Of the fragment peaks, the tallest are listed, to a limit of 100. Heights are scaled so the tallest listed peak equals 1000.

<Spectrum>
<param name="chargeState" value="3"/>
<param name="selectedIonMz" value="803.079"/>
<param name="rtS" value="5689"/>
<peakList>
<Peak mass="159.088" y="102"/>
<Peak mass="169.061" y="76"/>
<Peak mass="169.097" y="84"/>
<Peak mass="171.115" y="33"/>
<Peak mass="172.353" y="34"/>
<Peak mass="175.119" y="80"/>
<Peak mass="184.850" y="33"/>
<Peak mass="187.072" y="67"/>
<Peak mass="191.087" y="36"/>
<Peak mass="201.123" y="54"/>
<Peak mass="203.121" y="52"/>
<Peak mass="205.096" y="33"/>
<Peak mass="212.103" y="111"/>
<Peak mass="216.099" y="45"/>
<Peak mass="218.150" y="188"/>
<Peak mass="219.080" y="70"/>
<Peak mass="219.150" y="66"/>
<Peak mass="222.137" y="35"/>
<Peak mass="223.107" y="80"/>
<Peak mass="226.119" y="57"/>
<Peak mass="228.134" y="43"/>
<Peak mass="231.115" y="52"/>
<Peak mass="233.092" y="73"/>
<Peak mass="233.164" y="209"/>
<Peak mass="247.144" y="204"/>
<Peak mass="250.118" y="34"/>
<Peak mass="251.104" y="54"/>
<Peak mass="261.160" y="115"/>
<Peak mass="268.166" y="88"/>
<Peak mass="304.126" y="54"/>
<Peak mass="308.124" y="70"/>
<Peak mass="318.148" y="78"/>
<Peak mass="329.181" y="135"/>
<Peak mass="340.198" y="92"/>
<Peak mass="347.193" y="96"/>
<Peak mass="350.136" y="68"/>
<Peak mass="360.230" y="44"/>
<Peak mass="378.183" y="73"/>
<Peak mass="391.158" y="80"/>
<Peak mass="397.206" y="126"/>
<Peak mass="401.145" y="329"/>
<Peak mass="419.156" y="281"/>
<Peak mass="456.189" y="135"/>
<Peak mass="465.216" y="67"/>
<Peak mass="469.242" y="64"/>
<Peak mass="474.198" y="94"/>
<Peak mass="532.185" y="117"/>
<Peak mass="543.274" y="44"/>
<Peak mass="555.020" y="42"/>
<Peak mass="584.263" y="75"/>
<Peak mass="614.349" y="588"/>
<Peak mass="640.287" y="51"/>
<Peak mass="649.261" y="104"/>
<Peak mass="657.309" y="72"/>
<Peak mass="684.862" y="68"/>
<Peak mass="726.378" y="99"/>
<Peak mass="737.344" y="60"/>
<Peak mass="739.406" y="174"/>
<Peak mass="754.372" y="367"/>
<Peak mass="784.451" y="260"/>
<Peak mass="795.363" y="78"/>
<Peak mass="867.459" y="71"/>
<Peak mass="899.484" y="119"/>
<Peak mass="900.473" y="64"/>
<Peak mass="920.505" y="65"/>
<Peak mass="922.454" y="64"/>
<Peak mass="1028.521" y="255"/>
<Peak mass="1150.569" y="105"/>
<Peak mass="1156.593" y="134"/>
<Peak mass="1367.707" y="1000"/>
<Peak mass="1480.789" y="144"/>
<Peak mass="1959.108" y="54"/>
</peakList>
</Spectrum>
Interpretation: EGYSMVFILPNKEDGLPAVEAK
Confidence: 99%
Chemical formula: C109H171N25O34S
Calculated mass: 2406.2141 Da
Intensity explained: 65%
Backbone bonds with an ion: 11 of 21
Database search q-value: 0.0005
Observed mass: 2406.215 Da
Peaks accounted for:
169.061,b(2)-H2O
169.097,int. PA
187.072,b(2)
201.123,y(2)-NH3
203.121,int. MV-CO
212.103,int. PN
218.150,y(2)
219.080,int. SM
219.150,int. VF-CO
223.107,int. YS-CO
231.115,int. MV
233.092,int. YS-H2O
233.164,int. FI-CO
247.144,int. VF
251.104,int. YS
261.160,int. FI
268.166,int. GLP
308.124,int. GYS
318.148,int. SMV
329.181,y(3)-H2O
340.198,int. PNK
347.193,y(3)
350.136,b(3)
360.230,int. VFI
378.183,int. MVF
397.206,int. PAVE
419.156,b(4)-H2O
465.216,int. SMVF
469.242,int. PNKE
584.263,int. PNKED
614.349,y(6)
649.261,b(6)-H2O
784.451,y(8)
899.484,y(9)
920.505,y(17)^2
1028.521,y(10)
1367.707,y(13)
1480.789,y(14)

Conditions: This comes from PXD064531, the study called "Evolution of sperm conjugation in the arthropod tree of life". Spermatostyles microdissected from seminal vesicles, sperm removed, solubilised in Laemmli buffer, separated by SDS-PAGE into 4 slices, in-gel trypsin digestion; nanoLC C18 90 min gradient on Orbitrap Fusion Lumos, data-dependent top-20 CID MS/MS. Experimental condition: organism: Cuerna striata; material: spermatostyles (pooled from several males); extract: SDS-PAGE gel slice, in-gel tryptic digest; fraction: gel slice 3. The protease here was trypsin. Instrument of acquisition: Orbitrap Fusion Lumos.